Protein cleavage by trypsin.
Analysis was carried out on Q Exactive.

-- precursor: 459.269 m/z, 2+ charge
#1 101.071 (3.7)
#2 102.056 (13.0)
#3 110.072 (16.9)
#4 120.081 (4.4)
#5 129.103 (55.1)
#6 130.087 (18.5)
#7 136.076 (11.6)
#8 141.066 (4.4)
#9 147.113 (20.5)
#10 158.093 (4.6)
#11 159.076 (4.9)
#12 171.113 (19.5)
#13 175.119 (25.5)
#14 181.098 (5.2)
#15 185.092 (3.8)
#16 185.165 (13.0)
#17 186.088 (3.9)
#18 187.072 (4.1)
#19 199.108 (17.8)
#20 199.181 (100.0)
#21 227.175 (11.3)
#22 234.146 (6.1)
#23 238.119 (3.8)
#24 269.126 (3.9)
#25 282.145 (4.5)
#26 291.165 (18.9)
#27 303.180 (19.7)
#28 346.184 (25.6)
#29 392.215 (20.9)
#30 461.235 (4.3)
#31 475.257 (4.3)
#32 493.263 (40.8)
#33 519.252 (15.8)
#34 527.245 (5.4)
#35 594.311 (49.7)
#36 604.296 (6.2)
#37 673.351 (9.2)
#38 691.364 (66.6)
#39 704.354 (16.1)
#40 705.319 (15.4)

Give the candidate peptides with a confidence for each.
IIPTTTGSK
ID confidence: firm
Other contenders: none found

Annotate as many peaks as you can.
m/z 129.103: y1-H2O
m/z 130.087: y1-NH3
m/z 141.066: TG-H2O internal
m/z 147.113: y1
m/z 159.076: TG internal
m/z 171.113: PT-CO internal
m/z 181.098: PT-H2O internal
m/z 199.108: PT internal
m/z 199.181: a2
m/z 227.175: b2
m/z 234.146: y2
m/z 291.165: y3
m/z 346.184: y7++
m/z 392.215: y4
m/z 475.257: y5-H2O
m/z 493.263: y5
m/z 594.311: y6
m/z 673.351: y7-H2O
m/z 691.364: y7

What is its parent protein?
Prohibitin (NCU08946, Q1K6R7), residues 75 to 83.

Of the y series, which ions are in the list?
y1, y2, y3, y4, y5, y6 and y7.